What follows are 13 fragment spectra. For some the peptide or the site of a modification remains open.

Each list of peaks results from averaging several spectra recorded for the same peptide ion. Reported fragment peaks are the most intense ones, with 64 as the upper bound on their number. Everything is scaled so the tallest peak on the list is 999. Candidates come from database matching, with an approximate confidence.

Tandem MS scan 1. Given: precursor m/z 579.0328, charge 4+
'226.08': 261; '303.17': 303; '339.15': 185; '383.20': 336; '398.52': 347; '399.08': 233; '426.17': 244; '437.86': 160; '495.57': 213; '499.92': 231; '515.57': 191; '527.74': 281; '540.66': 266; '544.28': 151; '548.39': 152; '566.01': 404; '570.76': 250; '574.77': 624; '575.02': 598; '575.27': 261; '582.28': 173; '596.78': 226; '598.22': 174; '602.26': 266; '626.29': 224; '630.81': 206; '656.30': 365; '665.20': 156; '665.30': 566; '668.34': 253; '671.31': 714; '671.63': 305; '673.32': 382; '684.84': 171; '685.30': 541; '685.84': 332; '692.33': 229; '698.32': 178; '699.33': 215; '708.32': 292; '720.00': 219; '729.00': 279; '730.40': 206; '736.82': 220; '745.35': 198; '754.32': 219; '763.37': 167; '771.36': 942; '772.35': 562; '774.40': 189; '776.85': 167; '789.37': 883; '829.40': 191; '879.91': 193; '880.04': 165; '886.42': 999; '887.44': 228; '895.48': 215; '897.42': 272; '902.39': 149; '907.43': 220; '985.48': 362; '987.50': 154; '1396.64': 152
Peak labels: y2 +QR 303.17 | y5 +HHD 692.33 | y6 +P 789.37 | y8^2 +HQ 527.74 | y12^3 495.57 | y13^2 +G 771.36 | y22^3 729.00 | b9 673.32 | b11 +VG 829.40 | b12 +G 886.42 | b13 +V 985.48 | b16 +HHH 1396.64 | b19^2 +QPH 879.91 | y6-NH3 772.35 | y17-H2O^2 897.42 | b5-H2O 383.20 | b9-NH3 656.30 | b17-NH3^2 754.32 | prec-NH3^4 574.77 | prec-NH3^4 iso1 575.02 | prec-NH3^4 iso2 575.27
Candidate: KGGTGTGGGVGGVHHHQPHHDQR (prob. 99%)
Molecular formula: C95H145N39O30
Backbone bonds with an ion: 12 of 22

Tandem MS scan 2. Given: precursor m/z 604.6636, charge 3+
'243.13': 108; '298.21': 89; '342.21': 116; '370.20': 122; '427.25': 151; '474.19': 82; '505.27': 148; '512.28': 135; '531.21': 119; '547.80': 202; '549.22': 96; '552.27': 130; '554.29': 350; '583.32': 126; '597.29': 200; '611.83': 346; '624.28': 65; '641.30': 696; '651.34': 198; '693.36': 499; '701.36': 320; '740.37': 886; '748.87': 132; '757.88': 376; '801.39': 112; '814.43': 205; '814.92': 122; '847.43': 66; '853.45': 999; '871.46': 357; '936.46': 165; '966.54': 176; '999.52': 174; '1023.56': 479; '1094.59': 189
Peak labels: y6 641.30 | y7 +V 740.37 | y8 +I 853.45 | y9 +I 966.54 | y10 +G 1023.56 | y10^2 512.28 | y11 +A 1094.59 | y11^2 547.80 | y12^2 +A 583.32 | y13^2 +G 611.83 | y14^2 +Y 693.36 | y15^2 +E 757.88 | y16^2 +I 814.43 | b3 +LAI 298.21 | b4 +E 427.25 | y6-NH3 624.28 | y15-H2O^2 748.87 | internal IE 243.13 | y16^2 iso1 814.92
Candidate: LAIEYGAAGIIVSNHGAR (prob. 99%)
Molecular formula: C80H130N24O24
Backbone bonds with an ion: 11 of 17

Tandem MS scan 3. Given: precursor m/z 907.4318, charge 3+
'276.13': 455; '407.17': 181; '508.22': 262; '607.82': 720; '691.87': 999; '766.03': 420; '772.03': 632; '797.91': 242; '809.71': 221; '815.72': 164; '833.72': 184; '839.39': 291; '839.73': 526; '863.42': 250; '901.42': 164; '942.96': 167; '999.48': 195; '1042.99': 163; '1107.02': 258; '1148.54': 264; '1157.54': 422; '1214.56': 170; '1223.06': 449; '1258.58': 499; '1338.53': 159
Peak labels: y2 +AW 276.13 | y3 +M 407.17 | y4 +T 508.22 | y12 1338.53 | b11^2 607.82 | b13^2 +PA 691.87 | b15^2 +PD 797.91 | b16^2 +M 863.42 | b19^2 +GTN 999.48 | b20^2 +S 1042.99 | b21^2 +Q 1107.02 | b22^2 +T 1157.54 | b23^2 +M 1223.06 | b24^2 +A 1258.58 | b22-H2O^2 1148.54 | b23-NH3^2 1214.56 | prec-H2O^3 901.42
Candidate: IHDLIGIHTDVPAPDMGTNSQTMAW (prob. 90%)
Molecular formula: C118H182N32O38S2
Backbone bonds with an ion: 10 of 24
Protein: Glutamate dehydrogenase (GDH1, Q43260)
Position in protein: 128-152

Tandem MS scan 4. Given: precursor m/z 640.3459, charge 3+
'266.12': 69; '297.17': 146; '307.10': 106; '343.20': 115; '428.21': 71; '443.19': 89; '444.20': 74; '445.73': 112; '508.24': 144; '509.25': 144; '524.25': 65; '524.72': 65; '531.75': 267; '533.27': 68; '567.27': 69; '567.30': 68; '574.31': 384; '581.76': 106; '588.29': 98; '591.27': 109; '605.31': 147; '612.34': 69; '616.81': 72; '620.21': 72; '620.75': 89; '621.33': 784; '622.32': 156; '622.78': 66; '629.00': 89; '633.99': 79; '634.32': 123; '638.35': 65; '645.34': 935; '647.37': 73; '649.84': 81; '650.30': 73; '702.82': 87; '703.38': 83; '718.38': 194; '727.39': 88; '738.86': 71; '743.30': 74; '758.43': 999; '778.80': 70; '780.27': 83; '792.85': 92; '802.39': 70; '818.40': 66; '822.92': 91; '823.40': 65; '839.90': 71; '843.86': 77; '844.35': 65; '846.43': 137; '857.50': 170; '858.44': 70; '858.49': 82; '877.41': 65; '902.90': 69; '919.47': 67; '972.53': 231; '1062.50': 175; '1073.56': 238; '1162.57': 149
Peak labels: y6 574.31 | y7 +A 645.34 | y8 +L 758.43 | y9 +V 857.50 | y10 +D 972.53 | y11 +T 1073.56 | y13^2 +PQ 649.84 | b5 508.24 | b6 +L 621.33 | b7 +P 718.38 | b8 +Q 846.43 | b10 +TD 1062.50 | b10^2 531.75 | b16^2 822.92 | b17^2 +A 858.44 | prec-H2O^3 634.32 | internal HGA 266.12 | internal QTDV 444.20 | b6 iso1 622.32 | b16^2 iso1 823.40
Candidate: LEHGALPQTDVLADALAGK (prob. 99%)
Molecular formula: C84H139N23O28
Backbone bonds with an ion: 11 of 18

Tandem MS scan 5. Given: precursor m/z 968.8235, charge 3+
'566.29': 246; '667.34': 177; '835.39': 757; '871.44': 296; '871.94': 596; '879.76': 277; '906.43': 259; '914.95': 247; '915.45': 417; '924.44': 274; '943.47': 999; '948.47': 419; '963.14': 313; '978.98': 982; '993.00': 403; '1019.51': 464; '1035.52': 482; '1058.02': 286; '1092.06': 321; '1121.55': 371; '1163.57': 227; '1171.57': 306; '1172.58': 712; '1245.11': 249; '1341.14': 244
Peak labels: y16^2 871.44 | y17^2 +S 914.95 | y18^2 +G 943.47 | y19^2 +A 978.98 | y20^2 +L 1035.52 | y21^2 +L 1092.06 | b7 835.39 | b8 +L 948.47 | b9 +A 1019.51 | b11 +GS 1163.57 | y17-NH3^2 906.43 | prec-NH3^3 963.14 | y16^2 iso1 871.94 | y17^2 iso1 915.45
Candidate: IIGDYC(cam)LLAGSPVDANAHYTTAIELAR (prob. 60%)

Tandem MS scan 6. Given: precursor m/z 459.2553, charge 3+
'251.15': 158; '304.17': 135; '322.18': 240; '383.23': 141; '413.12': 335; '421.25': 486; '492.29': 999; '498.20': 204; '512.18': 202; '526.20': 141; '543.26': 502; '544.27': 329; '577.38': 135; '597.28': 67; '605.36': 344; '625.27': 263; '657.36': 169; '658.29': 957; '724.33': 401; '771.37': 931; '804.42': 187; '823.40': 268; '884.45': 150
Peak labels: y3 +HVK 383.23 | y4 +C(cam) 543.26 | y5 +D 658.29 | y6 +L 771.37 | y7 +L 884.45 | b2 +HI 251.15 | b3 +A 322.18 | b4 +V 421.25 | b5 +A 492.29 | b6 +L 605.36 | b3-H2O 304.17 | a6 577.38 | internal DC(cam)H 413.12 | internal DC(cam)HV 512.18 | internal LDC(cam)H 526.20 | y4 iso1 544.27
Candidate: HIAVALLDC(cam)HVK (prob. 99%)
Molecular formula: C61H102N18O16S
Backbone bonds with an ion: 8 of 11

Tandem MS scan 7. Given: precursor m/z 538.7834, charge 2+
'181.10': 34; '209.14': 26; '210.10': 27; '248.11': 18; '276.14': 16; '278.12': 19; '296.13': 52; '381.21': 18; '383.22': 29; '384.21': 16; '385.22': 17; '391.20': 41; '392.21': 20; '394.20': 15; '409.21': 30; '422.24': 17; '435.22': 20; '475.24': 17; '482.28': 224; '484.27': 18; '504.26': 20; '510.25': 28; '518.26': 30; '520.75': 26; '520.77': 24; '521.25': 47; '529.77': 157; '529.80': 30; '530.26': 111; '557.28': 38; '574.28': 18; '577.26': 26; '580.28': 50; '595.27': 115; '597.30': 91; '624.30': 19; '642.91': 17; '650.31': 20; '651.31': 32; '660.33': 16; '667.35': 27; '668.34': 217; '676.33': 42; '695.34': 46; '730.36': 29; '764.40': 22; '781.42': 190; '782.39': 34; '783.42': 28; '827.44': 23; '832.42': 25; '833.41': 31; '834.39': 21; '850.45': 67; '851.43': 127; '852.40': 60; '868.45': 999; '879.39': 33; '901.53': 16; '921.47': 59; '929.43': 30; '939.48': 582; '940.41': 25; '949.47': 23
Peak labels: y4 482.28 | y5 +D 597.30 | y6 +A 668.34 | y7 +L 781.42 | y8 +S 868.45 | y9 +A 939.48 | b3 +HAS 296.13 | b4 +L 409.21 | b6 +AD 595.27 | y5-NH3 580.28 | y6-NH3 651.31 | y7-NH3 764.40 | y8-H2O 850.45 | y8-NH3 851.43 | y9-H2O 921.47 | b3-H2O 278.12 | b4-H2O 391.20 | b7-H2O 676.33 | a4 381.21 | prec-H2O^2 529.77 | prec-NH3^2 530.26 | b4-H2O iso1 392.21
Candidate: HASLADVHAR (prob. 99%)
Molecular formula: C45H73N17O14
Backbone bonds with an ion: 6 of 9

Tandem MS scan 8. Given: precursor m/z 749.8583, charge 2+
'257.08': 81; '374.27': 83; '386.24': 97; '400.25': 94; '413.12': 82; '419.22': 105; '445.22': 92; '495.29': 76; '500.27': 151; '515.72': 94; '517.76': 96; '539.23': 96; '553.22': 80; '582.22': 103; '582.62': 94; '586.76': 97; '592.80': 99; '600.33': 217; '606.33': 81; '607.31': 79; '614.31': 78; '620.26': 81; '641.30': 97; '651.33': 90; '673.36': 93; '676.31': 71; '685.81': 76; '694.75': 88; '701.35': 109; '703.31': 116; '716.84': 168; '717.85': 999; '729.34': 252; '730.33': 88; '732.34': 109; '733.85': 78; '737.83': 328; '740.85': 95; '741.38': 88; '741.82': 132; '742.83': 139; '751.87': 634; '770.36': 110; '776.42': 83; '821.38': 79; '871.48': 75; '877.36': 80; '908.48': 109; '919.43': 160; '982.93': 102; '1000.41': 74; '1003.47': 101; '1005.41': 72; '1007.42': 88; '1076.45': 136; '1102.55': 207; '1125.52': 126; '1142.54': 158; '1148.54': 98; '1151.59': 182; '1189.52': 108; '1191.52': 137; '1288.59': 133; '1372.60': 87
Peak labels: y6 770.36 | y8 +DD 1000.41 | y12^2 685.81 | b6 614.31 | b7 +D 729.34 | b9 +M(ox)E 1005.41 | b10 +A 1076.45 | b11 +L 1189.52 | y5-NH3 606.33 | b11-CH4SO 1125.52 | b11-NH3^2 586.76 | b12-CH4SO 1288.59 | a7 701.35 | prec-CH4SO^2 717.85 | prec-H2O^2 740.85 | b7 iso1 730.33
Candidate: KGIEADDM(ox)EALYK (prob. 90%)
Molecular formula: C64H103N15O24S
Backbone bonds with an ion: 7 of 12

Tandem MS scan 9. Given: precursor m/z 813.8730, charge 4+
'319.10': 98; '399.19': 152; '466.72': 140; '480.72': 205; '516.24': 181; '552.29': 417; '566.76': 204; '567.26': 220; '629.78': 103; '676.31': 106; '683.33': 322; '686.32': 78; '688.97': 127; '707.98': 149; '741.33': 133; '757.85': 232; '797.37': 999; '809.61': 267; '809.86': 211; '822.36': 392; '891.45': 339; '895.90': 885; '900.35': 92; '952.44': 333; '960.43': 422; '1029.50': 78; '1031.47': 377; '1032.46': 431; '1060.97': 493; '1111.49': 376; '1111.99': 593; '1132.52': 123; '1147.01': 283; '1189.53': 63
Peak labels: y9 891.45 | y13^2 676.31 | y14^2 +Y 757.85 | y15^2 +E 822.36 | y16^2 +F 895.90 | y17^2 +I 952.44 | y18^2 +C(cam) 1032.46 | y19^2 +G 1060.97 | y20^2 +T 1111.49 | y20^3 741.33 | y21^2 +A 1147.01 | b5 552.29 | b6 +M 683.33 | b7 +N 797.37 | b7^2 399.19 | b8 +Y 960.43 | b8^2 480.72 | b9 +A 1031.47 | b9^2 516.24 | b10 +T 1132.52 | b10^2 566.76 | b11 +G 1189.53 | prec-NH3^4 809.61 | internal TGC(cam) 319.10 | b10^2 iso1 567.26 | prec-NH3^4 iso1 809.86 | y20^2 iso1 1111.99
Candidate: HGLLMMNYATGC(cam)IFEYDAHHPEGSGIGFK (prob. 90%)
Molecular formula: C145H210N38O42S3
Backbone bonds with an ion: 13 of 28

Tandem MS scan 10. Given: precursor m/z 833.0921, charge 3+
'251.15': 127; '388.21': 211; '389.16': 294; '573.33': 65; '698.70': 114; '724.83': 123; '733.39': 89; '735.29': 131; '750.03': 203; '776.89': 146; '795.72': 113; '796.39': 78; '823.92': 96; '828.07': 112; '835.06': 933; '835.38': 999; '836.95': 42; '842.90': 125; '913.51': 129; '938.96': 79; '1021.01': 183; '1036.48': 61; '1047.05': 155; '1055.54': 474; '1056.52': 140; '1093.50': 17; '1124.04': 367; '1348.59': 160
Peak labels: y6 735.29 | y12 1348.59 | y19^2 1055.54 | y20^2 +H 1124.04 | b2 +IH 251.15 | b3 +H 388.21 | b8 913.51 | b15-NH3^2 823.92
Candidate: IHHALLEVHVQEGSLVC(cam)PDTSR (prob. 60%)

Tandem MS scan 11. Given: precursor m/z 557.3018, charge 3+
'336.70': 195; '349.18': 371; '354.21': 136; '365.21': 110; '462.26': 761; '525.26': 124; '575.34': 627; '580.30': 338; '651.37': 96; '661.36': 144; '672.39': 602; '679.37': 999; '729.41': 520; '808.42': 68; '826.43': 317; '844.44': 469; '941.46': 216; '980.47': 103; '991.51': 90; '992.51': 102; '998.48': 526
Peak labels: y3 +SSR 349.18 | y4 +L 462.26 | y5 +L 575.34 | y6 +P 672.39 | y6^2 336.70 | y7 +G 729.41 | y7^2 365.21 | y8 +D 844.44 | y9 +F 991.51 | b3 +KPQ 354.21 | b5 +PE 580.30 | b6 +V 679.37 | b7 +F 826.43 | b8 +D 941.46 | b9 +G 998.48 | b12^2 +PLL 661.36 | b7-H2O 808.42 | b9-H2O 980.47 | a6 651.37 | y9 iso1 992.51
Candidate: KPQPEVFDGPLLSSR (prob. 99%)
Molecular formula: C75H120N20O23
Backbone bonds with an ion: 9 of 14

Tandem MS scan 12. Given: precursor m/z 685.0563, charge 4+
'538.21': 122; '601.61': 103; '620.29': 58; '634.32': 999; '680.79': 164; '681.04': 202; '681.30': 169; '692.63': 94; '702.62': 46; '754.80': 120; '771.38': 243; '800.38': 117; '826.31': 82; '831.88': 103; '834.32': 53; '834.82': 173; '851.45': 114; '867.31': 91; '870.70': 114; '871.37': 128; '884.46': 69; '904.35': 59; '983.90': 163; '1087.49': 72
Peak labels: y5 634.32 | y6 +H 771.38 | y7 +L 884.46 | y13^2 831.88 | b7 867.31 | b9^2 +AH 538.21 | b14^2 834.32 | b16^2 +WL 983.90 | prec-NH3^4 680.79 | prec-NH3^4 iso1 681.04 | prec-NH3^4 iso2 681.30
Candidate: KGDNC(cam)EYAHGVFEC(cam)WLHPAQYR (prob. 90%)
Molecular formula: C121H169N35O35S2
Backbone bonds with an ion: 6 of 21

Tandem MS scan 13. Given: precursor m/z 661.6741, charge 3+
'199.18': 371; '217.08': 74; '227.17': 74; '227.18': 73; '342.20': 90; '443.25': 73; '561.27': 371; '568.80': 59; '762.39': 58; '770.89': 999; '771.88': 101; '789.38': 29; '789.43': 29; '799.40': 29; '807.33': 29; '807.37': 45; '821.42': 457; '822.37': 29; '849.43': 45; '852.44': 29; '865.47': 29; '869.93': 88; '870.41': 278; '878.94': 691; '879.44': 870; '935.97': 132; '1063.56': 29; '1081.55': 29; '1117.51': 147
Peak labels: y5 561.27 | y7 +MD 807.33 | y10 +PNV 1117.51 | y14^2 770.89 | y15^2 +T 821.42 | y16^2 +D 878.94 | b2 +II 227.17 | b3 +D 342.20 | b4 +T 443.25 | y14-NH3^2 762.39 | y16-H2O^2 869.93 | y16-NH3^2 870.41 | a2 199.18 | internal DT 217.08 | y16^2 iso1 879.44
Candidate: IIDTPGLRPNVMDQGSNR (prob. 90%)
Molecular formula: C82H139N27O28S
Backbone bonds with an ion: 6 of 17

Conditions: Source organism: Zea mays. The technique used to fragment the peptides was CID.